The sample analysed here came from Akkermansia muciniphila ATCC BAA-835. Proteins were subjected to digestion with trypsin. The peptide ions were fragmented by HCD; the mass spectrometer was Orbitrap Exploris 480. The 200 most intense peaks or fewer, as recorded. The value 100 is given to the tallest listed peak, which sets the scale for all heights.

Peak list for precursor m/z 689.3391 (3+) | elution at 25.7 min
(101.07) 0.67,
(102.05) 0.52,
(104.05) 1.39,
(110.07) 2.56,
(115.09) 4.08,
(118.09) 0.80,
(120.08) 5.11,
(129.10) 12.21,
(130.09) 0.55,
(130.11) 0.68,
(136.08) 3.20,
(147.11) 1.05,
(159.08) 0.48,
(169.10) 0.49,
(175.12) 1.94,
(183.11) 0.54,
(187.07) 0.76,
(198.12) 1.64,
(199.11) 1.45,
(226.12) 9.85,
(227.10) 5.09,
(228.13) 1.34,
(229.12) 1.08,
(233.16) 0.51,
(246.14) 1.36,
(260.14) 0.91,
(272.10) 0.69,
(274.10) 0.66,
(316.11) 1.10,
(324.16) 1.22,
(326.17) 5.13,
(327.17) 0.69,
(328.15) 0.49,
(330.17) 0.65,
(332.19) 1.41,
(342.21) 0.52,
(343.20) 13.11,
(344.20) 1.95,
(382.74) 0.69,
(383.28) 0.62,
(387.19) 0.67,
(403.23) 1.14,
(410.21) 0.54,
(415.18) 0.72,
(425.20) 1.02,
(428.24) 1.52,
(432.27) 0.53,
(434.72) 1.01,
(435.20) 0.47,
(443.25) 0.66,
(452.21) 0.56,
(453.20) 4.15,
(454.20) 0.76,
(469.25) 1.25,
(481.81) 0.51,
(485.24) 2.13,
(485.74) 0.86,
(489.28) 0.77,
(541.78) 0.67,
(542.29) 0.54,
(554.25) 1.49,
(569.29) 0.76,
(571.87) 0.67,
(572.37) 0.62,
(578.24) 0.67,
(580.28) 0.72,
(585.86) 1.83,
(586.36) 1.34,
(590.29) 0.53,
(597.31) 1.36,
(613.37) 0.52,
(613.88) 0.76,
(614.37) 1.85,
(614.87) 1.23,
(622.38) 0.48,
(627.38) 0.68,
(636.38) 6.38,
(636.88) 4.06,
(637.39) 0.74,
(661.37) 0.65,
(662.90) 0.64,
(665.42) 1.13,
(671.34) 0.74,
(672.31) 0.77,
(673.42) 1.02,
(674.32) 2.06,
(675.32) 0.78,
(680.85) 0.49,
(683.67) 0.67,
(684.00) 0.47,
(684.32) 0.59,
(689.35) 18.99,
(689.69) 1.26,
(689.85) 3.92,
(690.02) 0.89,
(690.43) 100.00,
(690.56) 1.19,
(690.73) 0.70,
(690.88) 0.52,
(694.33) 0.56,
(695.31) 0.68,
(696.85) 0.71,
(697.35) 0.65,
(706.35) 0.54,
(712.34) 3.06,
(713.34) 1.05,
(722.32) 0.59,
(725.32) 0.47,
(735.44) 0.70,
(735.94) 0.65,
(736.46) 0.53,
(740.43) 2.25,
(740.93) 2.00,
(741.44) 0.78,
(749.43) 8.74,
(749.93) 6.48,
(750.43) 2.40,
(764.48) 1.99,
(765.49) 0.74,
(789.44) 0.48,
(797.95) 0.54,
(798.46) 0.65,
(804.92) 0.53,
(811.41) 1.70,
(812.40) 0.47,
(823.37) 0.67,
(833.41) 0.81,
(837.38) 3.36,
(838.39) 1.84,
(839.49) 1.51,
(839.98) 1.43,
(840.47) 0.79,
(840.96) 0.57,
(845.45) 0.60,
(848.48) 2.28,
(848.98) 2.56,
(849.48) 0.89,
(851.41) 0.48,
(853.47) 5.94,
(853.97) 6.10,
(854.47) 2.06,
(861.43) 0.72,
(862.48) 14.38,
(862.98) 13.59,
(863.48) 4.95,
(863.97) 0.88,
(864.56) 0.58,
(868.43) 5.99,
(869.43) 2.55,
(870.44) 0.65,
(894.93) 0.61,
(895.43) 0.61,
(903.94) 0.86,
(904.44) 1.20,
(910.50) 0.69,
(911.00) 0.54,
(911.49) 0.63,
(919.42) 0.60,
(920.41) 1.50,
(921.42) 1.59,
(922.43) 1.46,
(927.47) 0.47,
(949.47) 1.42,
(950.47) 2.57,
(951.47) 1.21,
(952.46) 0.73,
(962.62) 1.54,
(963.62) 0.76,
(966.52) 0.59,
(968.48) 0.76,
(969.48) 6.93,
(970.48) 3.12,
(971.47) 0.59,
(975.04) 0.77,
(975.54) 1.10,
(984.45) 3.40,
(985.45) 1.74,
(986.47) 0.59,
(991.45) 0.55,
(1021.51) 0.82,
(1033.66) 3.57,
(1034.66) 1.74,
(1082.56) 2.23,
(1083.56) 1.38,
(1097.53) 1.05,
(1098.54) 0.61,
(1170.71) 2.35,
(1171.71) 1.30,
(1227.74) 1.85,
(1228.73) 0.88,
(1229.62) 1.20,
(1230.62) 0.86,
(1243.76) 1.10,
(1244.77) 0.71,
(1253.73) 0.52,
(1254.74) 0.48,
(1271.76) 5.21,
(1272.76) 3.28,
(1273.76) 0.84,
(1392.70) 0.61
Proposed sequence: MKGEEVYFLTGVDQHGQK
Assignment confidence: 0.99
Modifications: none
Chemical formula: C91H140N24O29S
Theoretical neutral mass: 2064.9939 Da
Mass error: +0.8 ppm
Cleavages seen: 12 of 17
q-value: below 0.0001
Source protein: Methionine--tRNA ligase (Amuc_2103, B2UPN4)
Protein positions: 50-67
Protein's organism: Akkermansia muciniphila
What each peak is: 101.07 imm. Q, 102.05 imm. E, 104.05 imm. M, 110.07 imm. H, 120.08 imm. F, 129.10 y1-H2O, 130.09 y1-NH3, 130.11 y1-H2O+i, 136.08 imm. Y, 147.11 y1, 260.14 b2, 316.11 int GEE, 332.19 y3, 415.18 int GEEV, 434.72 y8²⁺, 469.25 y4, 485.24 y9²⁺, 485.74 y9²⁺+i, 541.78 y10²⁺, 542.29 y10²⁺+i, 580.28 y5-NH3, 597.31 y5, 674.32 b6, 675.32 b6+i, 694.33 y6-H2O, 695.31 y6-NH3, 696.85 y12²⁺, 712.34 y6, 713.34 y6+i, 811.41 y7, 812.40 y7+i, 837.38 b7, 838.39 b7+i, 868.43 y8, 869.43 y8+i, 870.44 y8+2i, 894.93 y16-H2O²⁺, 895.43 y16-H2O²⁺+i, 903.94 y16²⁺, 904.44 y16²⁺+i, 969.48 y9, 970.48 y9+i, 984.45 b8, 985.45 b8+i, 1082.56 y10, 1083.56 y10+i, 1097.53 b9, 1098.54 b9+i, 1229.62 y11, 1230.62 y11+i, 1392.70 y12
Likely also present: LLRPANVVVAHTPEPEPQV (3+, m/z 689.39): 118.09 y1, 246.14 y2, 343.20 y3, 383.28 b3, 569.29 y5, 764.48 b7, 962.62 b9, 1033.66 b10, 1170.71 b11, 1271.76 b12